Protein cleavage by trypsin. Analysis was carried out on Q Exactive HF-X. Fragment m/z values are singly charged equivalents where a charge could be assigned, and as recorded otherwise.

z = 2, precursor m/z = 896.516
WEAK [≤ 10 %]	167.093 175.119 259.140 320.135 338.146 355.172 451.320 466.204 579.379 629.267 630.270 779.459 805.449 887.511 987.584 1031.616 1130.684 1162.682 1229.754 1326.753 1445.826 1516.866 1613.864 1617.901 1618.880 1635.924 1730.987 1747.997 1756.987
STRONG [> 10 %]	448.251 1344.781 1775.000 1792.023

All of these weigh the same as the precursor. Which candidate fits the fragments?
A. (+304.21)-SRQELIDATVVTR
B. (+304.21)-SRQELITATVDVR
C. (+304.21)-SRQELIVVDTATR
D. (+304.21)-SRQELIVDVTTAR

C, that is, (+304.21)-SRQELIVVDTATR.

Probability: 99%
Peak identities:
m/z 175.119: y1
m/z 259.140: y2-NH3
m/z 448.251: y4
m/z 805.449: b4
m/z 887.511: precursor-H2O(2+)
m/z 987.584: y9
m/z 1031.616: b6
m/z 1130.684: b7
m/z 1229.754: b8
m/z 1344.781: b9
m/z 1445.826: b10
m/z 1516.866: b11
m/z 1617.901: b12
m/z 1792.023: precursor